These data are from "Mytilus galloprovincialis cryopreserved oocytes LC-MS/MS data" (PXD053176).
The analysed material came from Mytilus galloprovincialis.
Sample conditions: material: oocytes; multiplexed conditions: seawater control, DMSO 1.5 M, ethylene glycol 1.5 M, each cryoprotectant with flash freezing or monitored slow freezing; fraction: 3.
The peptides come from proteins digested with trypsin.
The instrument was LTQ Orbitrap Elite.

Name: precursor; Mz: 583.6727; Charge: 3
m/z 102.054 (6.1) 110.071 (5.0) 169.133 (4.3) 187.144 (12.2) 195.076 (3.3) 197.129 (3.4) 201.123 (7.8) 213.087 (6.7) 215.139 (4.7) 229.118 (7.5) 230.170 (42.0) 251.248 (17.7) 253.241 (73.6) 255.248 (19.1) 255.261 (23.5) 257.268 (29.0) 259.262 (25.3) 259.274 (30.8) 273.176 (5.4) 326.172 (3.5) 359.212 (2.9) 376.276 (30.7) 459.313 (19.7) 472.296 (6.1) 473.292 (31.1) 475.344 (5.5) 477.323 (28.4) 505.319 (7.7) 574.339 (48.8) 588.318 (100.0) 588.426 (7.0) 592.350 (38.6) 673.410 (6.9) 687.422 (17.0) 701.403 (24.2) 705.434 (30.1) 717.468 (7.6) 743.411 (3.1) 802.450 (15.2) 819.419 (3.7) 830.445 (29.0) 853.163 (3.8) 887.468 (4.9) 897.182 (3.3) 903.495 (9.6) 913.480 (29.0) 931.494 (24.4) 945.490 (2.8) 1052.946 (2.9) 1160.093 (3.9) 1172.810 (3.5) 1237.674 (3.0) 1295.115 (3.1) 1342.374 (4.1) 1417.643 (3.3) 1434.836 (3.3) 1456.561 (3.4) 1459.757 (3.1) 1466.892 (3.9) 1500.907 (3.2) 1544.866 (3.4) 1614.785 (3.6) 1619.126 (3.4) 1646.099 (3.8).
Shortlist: {"DK[TMT6plex]DLETIIDTK[TMT6plex]": 0.99}
PTMs: a TMT 6/10/11-plex tag on K2 and a TMT 6/10/11-plex tag on K11; Elemental formula: C71[13C]8H135N15[15N]2O26; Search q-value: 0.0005; Protein match: Vitellogenin domain-containing protein (MGAL_10B068583, A0A8B6DJL7); Location: 1718-1728; Protein's organism: Mytilus galloprovincialis; Precursor neutral mass: 1747.996 Da; Residues whose order the peaks leave open: D1-K2
Marked peaks: 376.276: y1; 477.323: y2; 592.350: y3; 705.434: y4; 473.292: b2; 588.318: b3; 701.403: b4; 830.445: b5; 931.494: b6; 459.313: y2-H2O; 574.339: y3-H2O; 687.422: y4-H2O; 913.480: b6-H2O; 673.410: a4; 802.450: a5; 903.495: a6; 187.144: int. TI-CO; 197.129: int. TI-H2O; 201.123: int. DL-CO; 215.139: int. TI; 229.118: int. DL; 102.054: imm E; 230.170: cleaved tag